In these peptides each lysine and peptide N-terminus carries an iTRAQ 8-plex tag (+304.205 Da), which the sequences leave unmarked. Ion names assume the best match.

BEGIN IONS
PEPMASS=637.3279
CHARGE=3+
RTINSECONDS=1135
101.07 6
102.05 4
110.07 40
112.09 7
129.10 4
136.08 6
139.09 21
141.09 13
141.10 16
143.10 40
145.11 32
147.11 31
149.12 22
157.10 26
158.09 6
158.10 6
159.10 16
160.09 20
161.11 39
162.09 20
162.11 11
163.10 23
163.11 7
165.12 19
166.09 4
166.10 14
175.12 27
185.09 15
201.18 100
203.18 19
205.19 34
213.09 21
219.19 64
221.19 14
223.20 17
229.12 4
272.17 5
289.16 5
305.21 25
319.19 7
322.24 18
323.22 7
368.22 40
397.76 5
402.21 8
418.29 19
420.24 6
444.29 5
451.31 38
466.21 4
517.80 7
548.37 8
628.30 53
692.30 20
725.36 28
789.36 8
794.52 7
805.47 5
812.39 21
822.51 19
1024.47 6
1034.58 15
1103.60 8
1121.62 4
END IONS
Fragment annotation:
| m/z | ion |
|---|---|
| 628.30 | y6-CH4SO+ |
| 725.36 | y7-CH4SO+ |
| 175.12 | y1+ |
| 305.21 | intact tag |
| 812.39 | y8-CH4SO+ |
| 692.30 | y6+ |
| 822.51 | b4+ |
| 1034.58 | b6+ |
| 402.21 | y4-CH4SO+ |
| 789.36 | y7+ |
| 1103.60 | b7-H2O+ |
| 112.09 | imm(R-NH3) |
| 517.80 | b6++ |
| 1024.47 | y10-CH4SO+ |
| 158.09 | y1-NH3+ |
| 805.47 | b4-NH3+ |
| 466.21 | y4+ |
| 1121.62 | b7+ |
| 102.05 | imm(E) |
Leading candidate: RFTLPDSPPESM[+15.9949]GR, probability 90%
PTMs: oxidation on M12 | Chemical formula: C75[13C]7H132N23[15N]O26S | Calculated mass: 1908.9671 Da | Matched intensity: 24% | Cleavages seen: 6 of 13 | Precursor neutral mass: 1908.962 Da

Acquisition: Organism: Acanthochromis polyacanthus. Sample details: material: whole brain; time: juvenile, 5 weeks old; extract: protein, tryptic peptides, SCX fractionated; mixed channels: control and elevated CO2 (short-term, long-term, inter-generational) for sensitive and tolerant parental phenotypes. The digesting enzyme was trypsin. Tandem mass spectra were obtained on Q Exactive HF.